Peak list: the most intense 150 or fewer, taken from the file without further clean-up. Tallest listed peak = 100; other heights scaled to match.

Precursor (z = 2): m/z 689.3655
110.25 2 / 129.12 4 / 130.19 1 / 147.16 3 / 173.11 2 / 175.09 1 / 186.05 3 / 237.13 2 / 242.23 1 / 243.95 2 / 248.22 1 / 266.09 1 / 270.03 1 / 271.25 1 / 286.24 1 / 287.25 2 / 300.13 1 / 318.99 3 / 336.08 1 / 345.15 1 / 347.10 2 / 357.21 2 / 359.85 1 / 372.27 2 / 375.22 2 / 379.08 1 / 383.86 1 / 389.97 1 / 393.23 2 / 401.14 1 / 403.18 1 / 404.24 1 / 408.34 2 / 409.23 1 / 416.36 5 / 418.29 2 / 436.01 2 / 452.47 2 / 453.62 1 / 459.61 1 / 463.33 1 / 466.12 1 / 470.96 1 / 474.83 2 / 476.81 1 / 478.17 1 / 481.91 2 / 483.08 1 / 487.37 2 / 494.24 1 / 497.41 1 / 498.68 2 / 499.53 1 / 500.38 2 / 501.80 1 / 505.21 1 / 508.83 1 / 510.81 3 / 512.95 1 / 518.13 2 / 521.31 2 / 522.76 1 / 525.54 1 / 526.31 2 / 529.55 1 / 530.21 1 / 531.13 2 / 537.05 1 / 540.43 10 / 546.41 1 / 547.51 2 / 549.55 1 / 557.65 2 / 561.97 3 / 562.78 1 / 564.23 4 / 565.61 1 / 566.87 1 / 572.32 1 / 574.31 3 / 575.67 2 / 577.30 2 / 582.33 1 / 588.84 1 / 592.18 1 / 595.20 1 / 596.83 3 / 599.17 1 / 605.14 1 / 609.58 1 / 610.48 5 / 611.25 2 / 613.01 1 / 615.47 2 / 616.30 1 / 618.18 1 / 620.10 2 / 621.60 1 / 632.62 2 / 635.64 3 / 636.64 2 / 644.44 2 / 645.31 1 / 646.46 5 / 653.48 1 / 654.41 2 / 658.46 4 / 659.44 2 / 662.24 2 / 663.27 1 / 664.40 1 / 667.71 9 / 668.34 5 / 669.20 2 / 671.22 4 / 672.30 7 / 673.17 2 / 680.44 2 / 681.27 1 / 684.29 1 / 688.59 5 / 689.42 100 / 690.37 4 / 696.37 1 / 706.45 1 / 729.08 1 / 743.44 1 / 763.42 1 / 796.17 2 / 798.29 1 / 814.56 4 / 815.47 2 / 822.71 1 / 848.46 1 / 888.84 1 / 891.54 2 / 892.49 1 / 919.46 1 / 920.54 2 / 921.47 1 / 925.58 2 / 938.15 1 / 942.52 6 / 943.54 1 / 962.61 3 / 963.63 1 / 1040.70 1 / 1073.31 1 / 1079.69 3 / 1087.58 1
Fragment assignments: 147.16 y1+ +K | 248.22 y2+ +T | 416.36 y4+ +PA | 487.37 y5+ +A | 615.47 y6+ +Q | 672.30 y7+ +G | 743.44 y8+ +A | 814.56 y9+ +A | 942.52 y10+ +Q | 1079.69 y11+ +H | 540.43 y11++ | 186.05 b2+ +[Carbamyl]-AA | 564.23 b5+ +IHQ | 706.45 b7+ +AA | 763.42 b8+ +G | 891.54 b9+ +Q | 962.61 b10+ +A | 129.12 y1-H2O+ | 418.29 b4-H2O+ | 271.25 a3+ | 680.44 prec-H2O++ | 110.25 immonium H | 673.17 y7+ iso1 | 815.47 y9+ iso1 | 892.49 b9+ iso1 | 943.54 y10+ iso1 | 963.63 b10+ iso1
Best match: [Carbamyl]-AAIHQAAGQAPATK (0.80)
Measured neutral mass: 1376.716 Da

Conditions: Source organism: Methylorubrum extorquens PA1. Recorded for this sample: strain: PA1; material: bacterial cells. Proteolytic enzyme: trypsin. Data were collected with HCD fragmentation on Orbitrap Fusion. Expect fragment mass errors of up to 0.5 m/z.